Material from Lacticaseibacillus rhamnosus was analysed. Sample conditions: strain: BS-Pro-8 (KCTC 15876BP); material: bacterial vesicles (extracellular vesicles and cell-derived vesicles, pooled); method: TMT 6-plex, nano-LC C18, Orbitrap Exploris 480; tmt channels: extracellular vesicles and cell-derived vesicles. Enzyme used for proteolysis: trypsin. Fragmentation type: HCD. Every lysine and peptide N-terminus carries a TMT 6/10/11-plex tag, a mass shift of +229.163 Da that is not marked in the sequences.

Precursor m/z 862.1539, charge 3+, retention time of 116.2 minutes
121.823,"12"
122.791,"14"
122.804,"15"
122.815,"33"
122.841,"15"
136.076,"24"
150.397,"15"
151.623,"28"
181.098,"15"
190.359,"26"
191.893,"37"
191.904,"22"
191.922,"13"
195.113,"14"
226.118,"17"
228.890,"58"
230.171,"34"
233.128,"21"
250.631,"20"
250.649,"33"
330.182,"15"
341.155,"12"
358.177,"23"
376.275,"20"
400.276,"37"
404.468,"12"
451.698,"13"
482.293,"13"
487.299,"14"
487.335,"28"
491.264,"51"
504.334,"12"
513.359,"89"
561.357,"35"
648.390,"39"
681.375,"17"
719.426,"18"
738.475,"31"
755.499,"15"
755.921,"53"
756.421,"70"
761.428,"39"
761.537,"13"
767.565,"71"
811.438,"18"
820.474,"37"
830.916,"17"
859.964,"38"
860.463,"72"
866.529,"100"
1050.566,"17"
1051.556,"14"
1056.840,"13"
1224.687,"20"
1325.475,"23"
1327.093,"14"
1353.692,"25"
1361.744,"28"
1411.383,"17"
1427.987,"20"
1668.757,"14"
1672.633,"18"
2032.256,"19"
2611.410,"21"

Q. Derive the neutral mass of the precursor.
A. 2583.440 Da, the result of (m/z minus 1.00728) times 3.

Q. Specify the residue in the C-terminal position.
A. K (lysine).

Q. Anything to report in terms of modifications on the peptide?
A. No, none to report.

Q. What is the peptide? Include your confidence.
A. AVLPQQPPYPTLTETASGQK [near certain, 99%]

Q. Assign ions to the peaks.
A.
- 136.076: imm(Y)
- 230.171: whole tag
- 358.177: PPY internal
- 376.275: y1
- 400.276: b2
- 504.334: y2
- 513.359: b3
- 561.357: y3
- 648.390: y4
- 681.375: y11++
- 719.426: y5
- 738.475: b5
- 811.438: y13++
- 820.474: y6
- 859.964: y14++
- 860.463: y14++ isotope
- 866.529: b6
- 1050.566: y8
- 1361.744: y11

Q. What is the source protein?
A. Alpha-acetolactate decarboxylase (ald, A0A1L7B4S3), residues 126 to 145 (other genes whose proteins hold it: 2).

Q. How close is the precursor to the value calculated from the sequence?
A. The m/z should be 862.1511 in theory, so the error is +3.3 ppm.

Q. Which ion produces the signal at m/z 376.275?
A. The peak at m/z 376.275 is assigned to y1, which represents the last residue (K), charge 1+.